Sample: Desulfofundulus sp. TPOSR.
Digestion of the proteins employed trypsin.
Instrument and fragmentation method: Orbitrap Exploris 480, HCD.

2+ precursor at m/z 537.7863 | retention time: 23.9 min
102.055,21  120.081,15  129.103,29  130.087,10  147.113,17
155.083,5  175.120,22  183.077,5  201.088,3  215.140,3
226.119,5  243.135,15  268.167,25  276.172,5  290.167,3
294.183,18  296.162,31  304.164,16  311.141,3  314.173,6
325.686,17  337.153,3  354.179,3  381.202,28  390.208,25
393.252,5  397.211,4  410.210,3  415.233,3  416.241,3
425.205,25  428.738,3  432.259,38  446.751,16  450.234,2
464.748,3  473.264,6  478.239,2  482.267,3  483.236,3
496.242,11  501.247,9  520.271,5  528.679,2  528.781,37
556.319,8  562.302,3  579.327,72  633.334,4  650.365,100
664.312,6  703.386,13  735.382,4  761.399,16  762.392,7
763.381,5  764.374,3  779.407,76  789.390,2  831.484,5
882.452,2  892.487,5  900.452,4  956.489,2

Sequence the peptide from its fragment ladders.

Precursor m/z 537.7863, charge 2+, neutral mass 1073.558 Da.

y series, read from the C-terminus, beginning at water plus a proton (19.018):
y1 175.120: +156.102 = R
y2 304.164: +129.044 = E
y3 432.259: +128.095 = K
y4 579.327: +147.068 = F
y5 650.365: +71.038 = A
y6 779.407: +129.042 = E
y7 892.487: +113.080 = L/I
Last y ion to MH+: 182.08 = a gap, left open

The b ions, taken from the N-terminus, build up from a proton (1.007):
b(n) 183.077: +182.070 = a gap, left open
b(n) 296.162: +113.085 = L/I
b(n) 425.205: +129.043 = E
b(n) 496.242: +71.037 = A
b(n) 900.452: +404.210 = a gap, left open
From: last b ion; to: whole peptide (MH+ - H2O); difference: 156.10 = R

These steps get as far as [gap 182.070]LEAFKER, leaving the gaps open. Any L could be I.

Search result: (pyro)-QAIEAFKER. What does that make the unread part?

(pyro)-QA weighs 182.069, for the gap of 182.070.
The whole peptide comes to 1073.551 Da, against 1073.558 measured.

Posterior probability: 0.99
Annotated peaks: 102.055 immonium E, 120.081 immonium F, 155.083 a2, 175.120 y1, 183.077 b2, 201.088 internal-EA, 215.140 internal-IE-CO, 243.135 internal-IE, 268.167 a3, 276.172 internal-FK, 290.167 y4^2, 296.162 b3, 304.164 y2, 314.173 internal-AIE, 325.686 y5^2, 381.202 y6-H2O^2, 390.208 y6^2, 397.211 a4, 415.233 y3-NH3, 425.205 b4, 432.259 y3, 446.751 y7^2, 473.264 y8-H2O^2, 482.267 y8^2, 496.242 b5, 528.781 parent-H2O^2, 562.302 y4-NH3, 579.327 y4, 633.334 y5-NH3, 650.365 y5, 761.399 y6-H2O, 779.407 y6, 892.487 y7, 900.452 b8